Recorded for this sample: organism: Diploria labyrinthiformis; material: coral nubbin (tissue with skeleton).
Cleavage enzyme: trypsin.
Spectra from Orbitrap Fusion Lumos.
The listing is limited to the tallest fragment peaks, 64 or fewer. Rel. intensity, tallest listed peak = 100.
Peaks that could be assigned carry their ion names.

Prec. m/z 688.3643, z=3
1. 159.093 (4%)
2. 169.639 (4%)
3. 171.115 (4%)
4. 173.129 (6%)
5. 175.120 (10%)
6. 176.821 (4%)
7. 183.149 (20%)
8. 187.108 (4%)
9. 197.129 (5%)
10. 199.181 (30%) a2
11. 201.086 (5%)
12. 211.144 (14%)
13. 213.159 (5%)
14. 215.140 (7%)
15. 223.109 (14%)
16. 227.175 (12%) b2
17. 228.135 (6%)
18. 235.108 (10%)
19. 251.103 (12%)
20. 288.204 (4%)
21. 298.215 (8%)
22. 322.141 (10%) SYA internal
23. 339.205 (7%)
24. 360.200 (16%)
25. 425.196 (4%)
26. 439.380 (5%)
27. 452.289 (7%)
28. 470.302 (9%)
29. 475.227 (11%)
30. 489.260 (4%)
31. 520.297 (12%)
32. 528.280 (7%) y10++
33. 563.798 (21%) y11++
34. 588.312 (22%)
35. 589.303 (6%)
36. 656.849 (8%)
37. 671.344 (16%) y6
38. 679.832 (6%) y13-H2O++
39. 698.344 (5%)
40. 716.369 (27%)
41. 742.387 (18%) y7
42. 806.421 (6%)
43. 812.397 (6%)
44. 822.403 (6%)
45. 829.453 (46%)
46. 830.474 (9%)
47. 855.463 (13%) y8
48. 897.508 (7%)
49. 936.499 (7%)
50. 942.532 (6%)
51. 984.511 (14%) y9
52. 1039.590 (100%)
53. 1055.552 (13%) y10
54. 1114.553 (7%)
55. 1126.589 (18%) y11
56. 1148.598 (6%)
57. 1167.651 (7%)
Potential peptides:
* LLM(ox)ANKSYAAEIAHNVSSK - 90%
Modified residues: oxidation on M3 | Chemical formula: C89H147N25O29S | Precursor error: +9.4 ppm | Matched intensity: 26% | Backbone bonds with an ion: 7 of 18 | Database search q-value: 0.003 | Termini: one end was not made by the enzyme | Residues whose order the peaks leave open: M3-Y8, H14-K19